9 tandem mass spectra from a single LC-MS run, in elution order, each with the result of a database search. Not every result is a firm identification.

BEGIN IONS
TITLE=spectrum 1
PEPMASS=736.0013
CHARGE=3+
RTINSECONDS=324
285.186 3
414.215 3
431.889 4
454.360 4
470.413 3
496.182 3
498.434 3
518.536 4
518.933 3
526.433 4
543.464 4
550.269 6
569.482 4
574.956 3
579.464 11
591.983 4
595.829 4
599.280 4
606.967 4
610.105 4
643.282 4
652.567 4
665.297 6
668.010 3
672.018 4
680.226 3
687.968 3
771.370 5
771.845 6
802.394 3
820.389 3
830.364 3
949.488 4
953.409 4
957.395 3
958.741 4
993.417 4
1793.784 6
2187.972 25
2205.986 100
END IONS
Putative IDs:
#1 KDETHEHDHEVALDHEHK: 60%
Annotated peaks:
2205.986  precursor
1793.784  b15
665.297  y5
550.269  y4
599.280  y10-NH3++
953.409  b16-NH3++

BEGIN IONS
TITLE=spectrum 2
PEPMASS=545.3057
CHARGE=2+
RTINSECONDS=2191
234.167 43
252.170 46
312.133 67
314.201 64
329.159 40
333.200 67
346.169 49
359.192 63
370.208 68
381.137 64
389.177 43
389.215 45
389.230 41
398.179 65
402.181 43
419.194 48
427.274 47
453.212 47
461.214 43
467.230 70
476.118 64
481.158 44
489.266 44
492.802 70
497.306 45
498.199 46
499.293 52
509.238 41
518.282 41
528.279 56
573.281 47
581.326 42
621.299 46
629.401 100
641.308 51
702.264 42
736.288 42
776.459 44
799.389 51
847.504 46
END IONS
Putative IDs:
#1 NQAFIQQLK: 90%
Annotated peaks:
629.401  y5
499.293  y4-NH3
847.504  y7
776.459  y6
461.214  b4

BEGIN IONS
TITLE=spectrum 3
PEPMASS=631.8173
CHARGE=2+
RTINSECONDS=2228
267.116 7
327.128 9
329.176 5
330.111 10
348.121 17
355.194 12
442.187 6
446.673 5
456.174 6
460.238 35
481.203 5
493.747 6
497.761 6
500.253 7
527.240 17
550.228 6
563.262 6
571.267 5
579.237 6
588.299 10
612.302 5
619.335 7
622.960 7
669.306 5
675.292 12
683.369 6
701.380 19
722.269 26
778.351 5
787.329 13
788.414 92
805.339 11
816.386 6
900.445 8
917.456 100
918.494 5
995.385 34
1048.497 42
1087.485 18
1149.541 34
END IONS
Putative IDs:
#1 LTMESLQSEPK: 99%
Annotated peaks:
917.456  y8
788.414  y7
1048.497  y9
460.238  y4
1149.541  y10
701.380  y6
348.121  MES internal
355.194  y3-H2O
330.111  MES-H2O internal
588.299  y5
683.369  y6-H2O
571.267  y5-NH3

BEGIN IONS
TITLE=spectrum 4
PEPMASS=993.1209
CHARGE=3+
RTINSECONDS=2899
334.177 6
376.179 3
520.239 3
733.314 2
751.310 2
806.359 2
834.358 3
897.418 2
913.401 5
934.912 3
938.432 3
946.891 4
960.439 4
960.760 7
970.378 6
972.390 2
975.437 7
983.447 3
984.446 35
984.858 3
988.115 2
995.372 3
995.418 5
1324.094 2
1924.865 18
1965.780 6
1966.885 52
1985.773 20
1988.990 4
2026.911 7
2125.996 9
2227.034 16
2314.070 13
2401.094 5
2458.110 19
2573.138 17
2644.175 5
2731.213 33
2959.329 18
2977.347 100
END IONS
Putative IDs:
#1 VFSADGSSTVTVQSAADTHHFDVNQDNK: 90%
Annotated peaks:
2977.347  precursor
2731.213  y26
2458.110  y23
2573.138  y24
2227.034  y20
2314.070  y21
2125.996  y19
2026.911  y18
334.177  b3
2401.094  y22
2644.175  y25
520.239  b5
376.179  y3
834.358  b9-H2O
733.314  b8-H2O
806.359  y14++

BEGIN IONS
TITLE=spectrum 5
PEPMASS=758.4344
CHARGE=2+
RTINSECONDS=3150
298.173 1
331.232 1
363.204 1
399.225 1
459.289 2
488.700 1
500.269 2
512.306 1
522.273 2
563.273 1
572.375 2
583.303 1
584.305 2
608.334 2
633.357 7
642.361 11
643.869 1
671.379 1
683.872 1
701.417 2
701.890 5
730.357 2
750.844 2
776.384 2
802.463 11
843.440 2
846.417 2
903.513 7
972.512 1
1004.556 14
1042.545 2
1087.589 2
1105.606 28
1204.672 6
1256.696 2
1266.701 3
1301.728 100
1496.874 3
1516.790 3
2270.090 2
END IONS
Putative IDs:
#1 ITPVTTTTEIQAIK: 99%
Annotated peaks:
1301.728  y12
1105.606  y10
1004.556  y9
642.361  y12-H2O++
802.463  y7
903.513  y8
1204.672  y11
701.890  y13++
701.417  y6
459.289  y4
572.375  y5
500.269  PVTTT internal
1087.589  y10-H2O
331.232  y3
399.225  TPVT internal
298.173  TPV internal
512.306  b5

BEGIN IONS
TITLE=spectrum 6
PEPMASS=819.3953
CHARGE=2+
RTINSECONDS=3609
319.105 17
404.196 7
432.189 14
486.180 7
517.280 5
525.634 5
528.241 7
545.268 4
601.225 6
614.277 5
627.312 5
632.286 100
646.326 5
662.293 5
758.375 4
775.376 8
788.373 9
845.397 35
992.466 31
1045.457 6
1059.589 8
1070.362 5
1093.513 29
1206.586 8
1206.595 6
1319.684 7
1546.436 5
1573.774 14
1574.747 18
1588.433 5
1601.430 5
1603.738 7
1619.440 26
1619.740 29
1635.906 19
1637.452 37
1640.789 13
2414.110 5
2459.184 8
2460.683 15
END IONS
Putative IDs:
#1 NGM(ox)LLTFGGVPGDSEK: 90%
Annotated peaks:
632.286  y6
845.397  y9
992.466  y10
1093.513  y11
319.105  b3
432.189  b4
788.373  y8
775.376  b7-H2O
404.196  a4
1319.684  y13
528.241  b5-NH3
486.180  PGDSE internal
1206.595  y12
614.277  y6-H2O
646.326  b6
517.280  a5
545.268  b5

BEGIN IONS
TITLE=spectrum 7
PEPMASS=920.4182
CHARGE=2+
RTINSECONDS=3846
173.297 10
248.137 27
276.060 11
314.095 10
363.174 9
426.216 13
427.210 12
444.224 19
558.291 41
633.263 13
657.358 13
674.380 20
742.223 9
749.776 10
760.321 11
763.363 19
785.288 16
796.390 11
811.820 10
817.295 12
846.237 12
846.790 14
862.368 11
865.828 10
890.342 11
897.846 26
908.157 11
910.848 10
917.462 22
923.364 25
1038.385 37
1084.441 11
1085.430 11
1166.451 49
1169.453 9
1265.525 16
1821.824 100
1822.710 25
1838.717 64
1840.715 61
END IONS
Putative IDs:
#1 QFSVLVQDENGM(ox)DWR: 90%
Annotated peaks:
1166.451  y9
558.291  b5-NH3
1038.385  y8
248.137  a2
923.364  y7
917.462  b8
674.380  b6
444.224  b4-H2O
1265.525  y10
633.263  y10++
657.358  b6-NH3

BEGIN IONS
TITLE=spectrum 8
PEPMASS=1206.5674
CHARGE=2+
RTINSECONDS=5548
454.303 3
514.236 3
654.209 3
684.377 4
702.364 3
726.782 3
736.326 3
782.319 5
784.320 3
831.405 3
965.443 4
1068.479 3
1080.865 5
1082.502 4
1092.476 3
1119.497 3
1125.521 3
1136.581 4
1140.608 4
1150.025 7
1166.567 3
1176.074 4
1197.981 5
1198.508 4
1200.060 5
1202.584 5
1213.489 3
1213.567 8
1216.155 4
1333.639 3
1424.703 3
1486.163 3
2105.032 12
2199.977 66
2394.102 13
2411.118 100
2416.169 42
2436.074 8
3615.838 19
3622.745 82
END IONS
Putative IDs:
#1 LVPFDQMYSLVMVEDNQNNR: 90%
Annotated peaks:
2199.977  y18
1150.025  y19++
1424.703  b12
514.236  y4-NH3
831.405  b7

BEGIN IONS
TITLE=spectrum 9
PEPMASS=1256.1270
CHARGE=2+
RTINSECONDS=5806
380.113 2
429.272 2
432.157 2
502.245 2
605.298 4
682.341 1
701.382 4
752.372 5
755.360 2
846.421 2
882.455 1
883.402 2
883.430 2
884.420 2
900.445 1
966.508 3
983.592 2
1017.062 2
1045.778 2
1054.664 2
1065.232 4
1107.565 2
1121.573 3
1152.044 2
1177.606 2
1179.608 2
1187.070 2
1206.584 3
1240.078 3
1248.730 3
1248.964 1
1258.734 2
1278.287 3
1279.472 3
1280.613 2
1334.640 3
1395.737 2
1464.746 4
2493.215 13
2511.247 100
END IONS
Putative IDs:
#1 TLTLDNNQFSSLPNTLFGEMLR: 90%
Annotated peaks:
2511.247  precursor
752.372  y6
605.298  y5
1464.746  y13
966.508  y8
1334.640  b12
1177.606  y10
429.272  b4
755.360  b7-NH3
883.402  b8-NH3
900.445  b8

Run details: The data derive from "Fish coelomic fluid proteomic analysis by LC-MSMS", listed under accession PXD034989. The digestion used trypsin. Note that the instrument was timsTOF Pro.